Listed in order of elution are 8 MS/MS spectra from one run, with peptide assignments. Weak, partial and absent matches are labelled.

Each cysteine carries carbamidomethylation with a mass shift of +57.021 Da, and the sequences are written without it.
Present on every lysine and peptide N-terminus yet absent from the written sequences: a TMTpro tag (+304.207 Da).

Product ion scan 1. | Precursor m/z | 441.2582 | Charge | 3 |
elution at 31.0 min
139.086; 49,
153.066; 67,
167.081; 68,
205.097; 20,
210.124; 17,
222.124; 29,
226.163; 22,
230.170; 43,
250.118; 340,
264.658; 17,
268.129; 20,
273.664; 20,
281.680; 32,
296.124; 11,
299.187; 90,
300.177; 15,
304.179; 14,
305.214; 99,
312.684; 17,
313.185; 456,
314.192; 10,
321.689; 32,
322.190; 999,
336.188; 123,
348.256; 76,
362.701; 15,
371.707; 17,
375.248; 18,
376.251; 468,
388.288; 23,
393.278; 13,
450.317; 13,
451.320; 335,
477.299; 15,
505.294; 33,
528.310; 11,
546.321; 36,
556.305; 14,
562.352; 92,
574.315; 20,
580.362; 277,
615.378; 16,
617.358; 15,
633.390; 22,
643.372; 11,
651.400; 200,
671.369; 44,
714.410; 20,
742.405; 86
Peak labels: no assignments
Matches: none found

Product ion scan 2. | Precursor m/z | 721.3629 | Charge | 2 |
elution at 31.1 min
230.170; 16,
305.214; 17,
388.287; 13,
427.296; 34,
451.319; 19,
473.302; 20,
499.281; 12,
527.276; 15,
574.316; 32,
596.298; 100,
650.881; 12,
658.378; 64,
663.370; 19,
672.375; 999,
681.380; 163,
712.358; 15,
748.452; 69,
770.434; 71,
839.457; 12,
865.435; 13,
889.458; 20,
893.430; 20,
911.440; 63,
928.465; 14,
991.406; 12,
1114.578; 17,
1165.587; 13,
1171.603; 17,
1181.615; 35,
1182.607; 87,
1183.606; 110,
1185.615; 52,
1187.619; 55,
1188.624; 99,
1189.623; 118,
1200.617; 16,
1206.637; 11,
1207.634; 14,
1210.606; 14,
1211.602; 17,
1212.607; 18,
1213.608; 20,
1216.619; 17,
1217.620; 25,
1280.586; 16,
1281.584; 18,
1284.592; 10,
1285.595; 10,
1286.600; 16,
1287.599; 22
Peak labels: no assignments
Matches: none found

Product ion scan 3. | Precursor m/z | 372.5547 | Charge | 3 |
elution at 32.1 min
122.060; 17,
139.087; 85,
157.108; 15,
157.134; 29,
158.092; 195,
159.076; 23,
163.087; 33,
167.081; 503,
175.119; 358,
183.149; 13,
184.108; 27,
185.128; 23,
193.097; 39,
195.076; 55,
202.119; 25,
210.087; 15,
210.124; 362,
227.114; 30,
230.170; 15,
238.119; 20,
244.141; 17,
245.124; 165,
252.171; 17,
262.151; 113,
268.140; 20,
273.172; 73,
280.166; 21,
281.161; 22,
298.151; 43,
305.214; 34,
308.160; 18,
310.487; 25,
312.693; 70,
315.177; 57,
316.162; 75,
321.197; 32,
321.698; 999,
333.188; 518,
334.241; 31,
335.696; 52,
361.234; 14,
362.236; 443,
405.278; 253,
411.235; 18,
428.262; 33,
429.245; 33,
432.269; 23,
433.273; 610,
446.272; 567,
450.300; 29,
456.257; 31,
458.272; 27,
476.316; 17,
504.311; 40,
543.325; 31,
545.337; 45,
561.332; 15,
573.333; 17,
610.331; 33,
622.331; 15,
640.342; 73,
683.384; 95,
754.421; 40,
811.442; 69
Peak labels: no assignments
Matches: unassigned

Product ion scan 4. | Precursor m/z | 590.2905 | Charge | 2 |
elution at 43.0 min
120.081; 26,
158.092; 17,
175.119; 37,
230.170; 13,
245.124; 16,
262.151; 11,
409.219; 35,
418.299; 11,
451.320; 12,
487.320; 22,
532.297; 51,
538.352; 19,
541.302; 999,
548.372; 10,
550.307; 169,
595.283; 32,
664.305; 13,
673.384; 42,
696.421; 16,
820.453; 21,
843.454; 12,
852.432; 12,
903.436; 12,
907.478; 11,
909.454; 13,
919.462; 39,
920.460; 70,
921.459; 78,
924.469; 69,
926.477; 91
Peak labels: y1 (175.12), y2 (262.15), y3 (409.22), y5 (595.28), b1 (418.30), y1-NH3 (158.09), y2-NH3 (245.12), y6-H3PO4 (664.31), b2-H3PO4 (487.32), b4-H3PO4 (673.38), b5-H3PO4 (820.45), b6-H3PO4 (907.48), prec-H3PO4++ (541.30), F immonium (120.08)
Matches:
1. LS[+79.9663]GEFSR, probability 95%
Mods: phosphorylation on S2
Theoretical neutral mass: 1178.5657 Da
Precursor error: +0.6 ppm
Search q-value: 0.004
Order not shown by the fragments: G3-E4

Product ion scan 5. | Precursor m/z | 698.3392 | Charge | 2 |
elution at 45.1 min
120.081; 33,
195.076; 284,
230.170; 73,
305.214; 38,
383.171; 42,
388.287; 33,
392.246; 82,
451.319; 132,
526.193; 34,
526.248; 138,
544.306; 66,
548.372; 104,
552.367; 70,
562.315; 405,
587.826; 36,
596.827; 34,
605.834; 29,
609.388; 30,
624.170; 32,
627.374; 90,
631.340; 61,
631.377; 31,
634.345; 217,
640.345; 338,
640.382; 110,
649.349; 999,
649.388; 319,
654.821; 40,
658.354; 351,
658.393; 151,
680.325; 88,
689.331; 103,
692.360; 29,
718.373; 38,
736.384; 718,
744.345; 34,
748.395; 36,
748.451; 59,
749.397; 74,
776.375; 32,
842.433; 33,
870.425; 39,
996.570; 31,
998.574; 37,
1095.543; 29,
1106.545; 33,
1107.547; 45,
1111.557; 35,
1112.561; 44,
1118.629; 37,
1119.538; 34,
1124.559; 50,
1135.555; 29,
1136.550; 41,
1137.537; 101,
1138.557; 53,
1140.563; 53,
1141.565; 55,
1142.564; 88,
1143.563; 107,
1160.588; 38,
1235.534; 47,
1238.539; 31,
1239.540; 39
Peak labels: no assignments
Matches: unassigned

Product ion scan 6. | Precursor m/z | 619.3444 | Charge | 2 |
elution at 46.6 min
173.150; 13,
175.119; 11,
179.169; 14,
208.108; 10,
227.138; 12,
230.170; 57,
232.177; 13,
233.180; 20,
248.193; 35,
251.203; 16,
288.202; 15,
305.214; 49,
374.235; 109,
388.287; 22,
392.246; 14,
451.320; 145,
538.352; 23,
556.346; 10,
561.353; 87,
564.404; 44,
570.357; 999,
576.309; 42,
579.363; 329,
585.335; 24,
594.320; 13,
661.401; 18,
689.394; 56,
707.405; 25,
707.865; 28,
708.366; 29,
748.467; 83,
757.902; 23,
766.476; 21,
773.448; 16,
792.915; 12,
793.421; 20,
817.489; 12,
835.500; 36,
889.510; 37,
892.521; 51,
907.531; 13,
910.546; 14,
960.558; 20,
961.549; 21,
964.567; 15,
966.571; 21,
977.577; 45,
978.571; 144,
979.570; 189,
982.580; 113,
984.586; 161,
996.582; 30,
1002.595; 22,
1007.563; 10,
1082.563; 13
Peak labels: no assignments
Matches: none found

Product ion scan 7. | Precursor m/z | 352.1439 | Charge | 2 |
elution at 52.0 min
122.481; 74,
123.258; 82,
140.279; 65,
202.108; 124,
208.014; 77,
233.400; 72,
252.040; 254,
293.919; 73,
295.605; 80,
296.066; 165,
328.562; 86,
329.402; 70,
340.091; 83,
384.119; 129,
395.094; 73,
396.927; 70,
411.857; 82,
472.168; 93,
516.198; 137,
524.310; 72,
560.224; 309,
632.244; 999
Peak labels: no assignments
Matches: none found

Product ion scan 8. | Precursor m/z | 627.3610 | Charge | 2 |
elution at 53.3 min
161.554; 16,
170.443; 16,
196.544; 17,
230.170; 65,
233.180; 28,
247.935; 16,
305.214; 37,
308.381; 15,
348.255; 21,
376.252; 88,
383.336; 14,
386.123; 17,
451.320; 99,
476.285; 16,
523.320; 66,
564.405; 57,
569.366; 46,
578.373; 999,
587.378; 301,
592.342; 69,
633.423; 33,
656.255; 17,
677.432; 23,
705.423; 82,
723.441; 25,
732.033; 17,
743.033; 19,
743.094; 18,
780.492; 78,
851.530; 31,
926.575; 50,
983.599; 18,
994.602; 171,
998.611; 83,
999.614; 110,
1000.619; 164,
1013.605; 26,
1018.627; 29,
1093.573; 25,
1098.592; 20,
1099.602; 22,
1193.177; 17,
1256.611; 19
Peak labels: no assignments
Matches: unidentified

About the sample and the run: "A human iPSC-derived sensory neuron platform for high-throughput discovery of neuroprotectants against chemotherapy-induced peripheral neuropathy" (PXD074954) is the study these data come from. Sampled organism(s): Homo sapiens. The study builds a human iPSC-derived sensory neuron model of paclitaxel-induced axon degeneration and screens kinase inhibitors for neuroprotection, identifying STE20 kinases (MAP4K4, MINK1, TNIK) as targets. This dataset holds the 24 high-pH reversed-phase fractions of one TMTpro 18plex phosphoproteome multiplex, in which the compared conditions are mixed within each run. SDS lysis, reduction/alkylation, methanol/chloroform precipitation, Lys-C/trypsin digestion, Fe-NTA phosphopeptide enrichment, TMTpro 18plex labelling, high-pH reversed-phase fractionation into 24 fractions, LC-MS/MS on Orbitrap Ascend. Conditions of this sample: run type: fraction series; extract: Fe-NTA phosphopeptide enrichment; fraction: 11. Enzyme used for proteolysis: trypsin. Acquired on Orbitrap Ascend with HCD.